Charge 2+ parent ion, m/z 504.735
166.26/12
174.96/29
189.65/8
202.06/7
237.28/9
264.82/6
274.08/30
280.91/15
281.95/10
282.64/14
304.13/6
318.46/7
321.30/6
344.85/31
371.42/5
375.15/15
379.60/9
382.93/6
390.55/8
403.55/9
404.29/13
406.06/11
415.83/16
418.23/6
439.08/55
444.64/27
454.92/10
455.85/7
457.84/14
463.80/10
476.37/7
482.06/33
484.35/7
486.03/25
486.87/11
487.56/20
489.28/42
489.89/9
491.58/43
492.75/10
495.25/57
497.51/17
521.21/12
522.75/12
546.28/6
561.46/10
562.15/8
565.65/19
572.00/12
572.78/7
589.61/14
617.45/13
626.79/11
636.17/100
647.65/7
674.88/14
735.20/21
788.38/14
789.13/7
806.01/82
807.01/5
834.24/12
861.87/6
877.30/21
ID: MAAVM[+15.9949]NAER
Reliability: confident, 99%
Modified residues: oxidation on M5
Chemical formula: C39H69N13O14S2
Calculated monoisotopic mass: 1007.4528 Da
Explained intensity: 45%
Backbone bonds with an ion: 8 of 8
Observed mass: 1007.455 Da
Fragment annotation:
174.96	y1 or a2
274.08	b3
304.13	y2
318.46	y5²⁺
375.15	y3
403.55	y7²⁺
439.08	y8²⁺
489.28	y4
495.25	precursor-H2O²⁺
636.17	y5
735.20	y6
806.01	y7
807.01	y7 iso1
834.24	b8
877.30	y8

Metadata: The sample under study is from Trichococcus patagoniensis. Peptides were produced with trypsin as the protease. Instrument: LTQ Orbitrap, CID. Fragments were measured at unit resolution, so match them within 0.5 m/z.